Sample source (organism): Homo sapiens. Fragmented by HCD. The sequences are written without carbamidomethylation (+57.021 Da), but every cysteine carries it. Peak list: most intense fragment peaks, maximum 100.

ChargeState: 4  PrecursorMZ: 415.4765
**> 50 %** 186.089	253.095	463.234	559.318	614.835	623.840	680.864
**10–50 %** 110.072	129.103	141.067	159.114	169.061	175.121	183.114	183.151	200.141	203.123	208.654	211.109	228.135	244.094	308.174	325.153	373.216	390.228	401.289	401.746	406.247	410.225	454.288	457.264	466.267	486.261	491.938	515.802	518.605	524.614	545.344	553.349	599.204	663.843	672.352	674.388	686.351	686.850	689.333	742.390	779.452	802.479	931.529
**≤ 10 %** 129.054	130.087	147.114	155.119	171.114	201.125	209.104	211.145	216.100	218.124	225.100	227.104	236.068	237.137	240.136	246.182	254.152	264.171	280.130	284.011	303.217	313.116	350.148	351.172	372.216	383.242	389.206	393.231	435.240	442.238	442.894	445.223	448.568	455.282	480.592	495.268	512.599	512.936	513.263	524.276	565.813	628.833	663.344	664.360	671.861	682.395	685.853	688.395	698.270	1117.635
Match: ANLNESVEKEELKR - confident, 99%
Formula: C69H119N21O26
Precursor mass error: +8.1 ppm
Share of listed intensity explained: 48%
Backbone bonds with an ion: 12 of 13
From protein: Protein tyrosine phosphatase domain-containing protein 1 (PTPDC1, A2A3K4)
Residues: 598-611
Precursor neutral mass: 1657.877 Da
What each peak is: b2-17 at 169.061, y1 at 175.121, b2 at 186.089, y3-17(2+) at 200.141, y3(2+) at 208.654, int. NE-28 at 216.100, int. NL at 228.135, int. NE at 244.094, y4-18(2+) at 264.171, y2 at 303.217, y9(3+) at 373.216, y6-17(2+) at 393.231, y6(2+) at 401.746, y7-18(2+) at 457.264, y7(2+) at 466.267, int. VEKE at 486.261, y12(3+) at 491.938, y8(2+) at 515.802, y4 at 545.344, y9(2+) at 559.318, y10-18(2+) at 614.835, y10(2+) at 623.840, y11-18(2+) at 671.861, y11-17(2+) at 672.352, y5 at 674.388, y11(2+) at 680.864, y6 at 802.479, y7 at 931.529, y9 at 1117.635